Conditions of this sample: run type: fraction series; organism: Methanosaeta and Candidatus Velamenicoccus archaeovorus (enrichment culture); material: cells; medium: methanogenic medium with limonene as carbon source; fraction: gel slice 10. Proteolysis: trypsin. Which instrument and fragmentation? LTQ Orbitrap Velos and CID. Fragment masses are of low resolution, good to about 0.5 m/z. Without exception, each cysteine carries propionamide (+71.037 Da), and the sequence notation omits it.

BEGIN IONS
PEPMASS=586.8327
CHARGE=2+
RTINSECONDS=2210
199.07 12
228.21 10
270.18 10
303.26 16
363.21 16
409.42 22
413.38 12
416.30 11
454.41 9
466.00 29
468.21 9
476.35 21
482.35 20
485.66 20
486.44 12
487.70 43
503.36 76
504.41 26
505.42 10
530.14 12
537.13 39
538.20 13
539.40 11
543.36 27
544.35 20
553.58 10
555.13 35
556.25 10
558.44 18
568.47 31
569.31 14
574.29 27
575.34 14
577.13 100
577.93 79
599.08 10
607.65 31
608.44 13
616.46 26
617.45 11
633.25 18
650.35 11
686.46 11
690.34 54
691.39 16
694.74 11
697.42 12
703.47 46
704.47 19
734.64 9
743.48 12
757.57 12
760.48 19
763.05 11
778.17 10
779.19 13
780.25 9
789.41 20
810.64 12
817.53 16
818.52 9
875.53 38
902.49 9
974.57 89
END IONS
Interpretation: VVVDGNLITSR
Probability: 0.85
Next best: VVVDGNIITSR - 0.15
The sequence fits with Ile and with Leu.
Calculated monoisotopic mass: 1171.6561 Da; Precursor mass error: -4.5 ppm; Share of listed intensity explained: 26%; Neutral mass: 1171.651 Da
Explained peaks for the leading candidate: 363.21 is y3, 476.35 is y4, 703.47 is y6, 760.48 is y7, 875.53 is y8, 974.57 is y9, 487.70 is y9^2, 199.07 is b2, 413.38 is b4, 697.42 is b7, 810.64 is b8, 686.46 is y6-17, 743.48 is y7-17, 270.18 is a3, 704.47 is y6 isotope